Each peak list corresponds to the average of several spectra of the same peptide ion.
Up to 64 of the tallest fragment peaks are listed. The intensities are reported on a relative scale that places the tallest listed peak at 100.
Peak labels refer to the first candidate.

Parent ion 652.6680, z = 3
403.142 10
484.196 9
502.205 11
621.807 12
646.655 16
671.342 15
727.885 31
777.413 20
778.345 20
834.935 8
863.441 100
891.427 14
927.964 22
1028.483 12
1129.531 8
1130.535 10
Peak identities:
403.142,b4
484.196,b5-H2O
502.205,b5
621.807,y10^2+
646.655,p-H2O^3+
671.342,y11^2+
727.885,y12^2+
777.413,y13^2+
778.345,y6
834.935,y14^2+
863.441,y15^2+
891.427,y7
927.964,y16^2+
1028.483,y8
1129.531,y9
1130.535,y9 isotope
Sequence: TEGDVLVITHLGDC[Carbamidomethyl]LWK (confidence 99%)
Calculated monoisotopic mass: 1954.9822 Da | Intensity explained: 100% | Bond coverage: 11 of 16

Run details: Biological source: Zea mays. The spectra were recorded with CID fragmentation.